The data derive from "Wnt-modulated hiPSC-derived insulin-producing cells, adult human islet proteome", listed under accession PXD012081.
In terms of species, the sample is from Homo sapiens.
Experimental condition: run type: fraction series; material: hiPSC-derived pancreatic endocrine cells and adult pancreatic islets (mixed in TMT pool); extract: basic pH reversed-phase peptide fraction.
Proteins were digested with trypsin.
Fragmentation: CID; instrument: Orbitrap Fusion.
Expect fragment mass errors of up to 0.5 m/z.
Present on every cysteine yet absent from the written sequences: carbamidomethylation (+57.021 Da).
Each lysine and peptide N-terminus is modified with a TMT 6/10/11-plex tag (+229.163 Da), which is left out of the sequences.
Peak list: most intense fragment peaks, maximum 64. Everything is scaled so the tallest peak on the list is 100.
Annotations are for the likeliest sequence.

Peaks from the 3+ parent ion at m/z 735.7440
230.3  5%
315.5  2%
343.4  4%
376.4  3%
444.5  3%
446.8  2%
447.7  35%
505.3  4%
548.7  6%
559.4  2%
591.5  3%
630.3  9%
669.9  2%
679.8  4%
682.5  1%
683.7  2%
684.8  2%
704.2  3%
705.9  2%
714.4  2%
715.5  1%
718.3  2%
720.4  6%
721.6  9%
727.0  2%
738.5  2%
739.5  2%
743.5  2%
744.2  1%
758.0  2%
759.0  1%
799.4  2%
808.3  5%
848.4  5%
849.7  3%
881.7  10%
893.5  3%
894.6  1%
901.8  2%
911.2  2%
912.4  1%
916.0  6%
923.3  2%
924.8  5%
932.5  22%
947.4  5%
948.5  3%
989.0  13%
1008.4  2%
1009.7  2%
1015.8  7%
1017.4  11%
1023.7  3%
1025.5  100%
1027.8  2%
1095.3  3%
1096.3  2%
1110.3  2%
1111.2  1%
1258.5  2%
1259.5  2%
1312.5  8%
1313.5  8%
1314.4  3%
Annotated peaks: 343.4 is b1, 376.4 is y1, 444.5 is b2, 447.7 is y3^2 or y7-H2O^3, 591.5 is b3, 630.3 is y6^2, 720.4 is b4, 743.5 is y8^2, 848.4 is b5, 881.7 is y10^2, 893.5 is y3, 894.6 is y3 13C, 932.5 is y11^2, 947.4 is b6, 948.5 is b6 13C, 1312.5 is b9
Top candidate: LTFEQVYSDCKK
Probability: 99%
Alternatives: none
Modified residues: only the fixed ones | Formula: C91[13C]12H164N19[15N]3O28S | Calculated mass: 2204.2120 Da | Precursor mass error: -0.8 ppm | Intensity explained: 33%